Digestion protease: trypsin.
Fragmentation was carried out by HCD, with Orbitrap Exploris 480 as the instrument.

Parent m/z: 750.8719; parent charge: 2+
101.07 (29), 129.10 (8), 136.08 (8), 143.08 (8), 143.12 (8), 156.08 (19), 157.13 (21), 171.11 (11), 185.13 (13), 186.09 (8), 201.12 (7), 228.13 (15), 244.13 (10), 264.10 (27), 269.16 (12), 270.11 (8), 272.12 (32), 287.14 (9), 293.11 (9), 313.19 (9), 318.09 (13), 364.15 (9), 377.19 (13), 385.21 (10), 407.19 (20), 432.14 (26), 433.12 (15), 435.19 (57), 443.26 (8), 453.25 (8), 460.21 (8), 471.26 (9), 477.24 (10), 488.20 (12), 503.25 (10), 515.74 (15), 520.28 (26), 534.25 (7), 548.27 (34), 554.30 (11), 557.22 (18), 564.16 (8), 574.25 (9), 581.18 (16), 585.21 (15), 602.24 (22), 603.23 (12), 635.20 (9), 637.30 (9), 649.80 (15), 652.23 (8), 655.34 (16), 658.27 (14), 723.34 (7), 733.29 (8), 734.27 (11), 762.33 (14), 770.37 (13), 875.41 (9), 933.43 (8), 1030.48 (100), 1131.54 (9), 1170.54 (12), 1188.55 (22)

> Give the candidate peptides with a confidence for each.
ALQGTPYDTGLDLH - almost certain, 99%

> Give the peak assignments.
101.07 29 immonium Q
129.10 8 unknown
136.08 8 immonium Y
143.08 8 unknown
143.12 8 unknown
156.08 19 y1
157.13 21 a2
171.11 11 unknown
185.13 13 b2
186.09 8 unknown
201.12 7 unknown
228.13 15 unknown
244.13 10 unknown
264.10 27 unknown
269.16 12 y2
270.11 8 unknown
272.12 32 unknown
287.14 9 int(QGT)
293.11 9 unknown
313.19 9 b3
318.09 13 unknown
364.15 9 unknown
377.19 13 unknown
385.21 10 unknown
407.19 20 unknown
432.14 26 unknown
433.12 15 unknown
435.19 57 unknown
443.26 8 a5
453.25 8 b5-H2O
460.21 8 unknown
471.26 9 b5
477.24 10 unknown
488.20 12 unknown
503.25 10 unknown
515.74 15 y9^2
520.28 26 unknown
534.25 7 unknown
548.27 34 unknown
554.30 11 y5
557.22 18 unknown
564.16 8 unknown
574.25 9 unknown
581.18 16 unknown
585.21 15 unknown
602.24 22 unknown
603.23 12 unknown
635.20 9 unknown
637.30 9 unknown
649.80 15 y12-H2O^2
652.23 8 unknown
655.34 16 y6
658.27 14 unknown
723.34 7 unknown
733.29 8 unknown
734.27 11 unknown
762.33 14 unknown
770.37 13 y7
875.41 9 unknown
933.43 8 y8
1030.48 100 y9
1131.54 9 y10
1170.54 12 y11-H2O
1188.55 22 y11

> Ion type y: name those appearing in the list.
y1, y2, y5, y6, y7, y8, y9, y10 and y11.

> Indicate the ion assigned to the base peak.
The ion observed at m/z 1030.48 is y9. It represents the last 9 residues (PYDTGLDLH), charge 1+.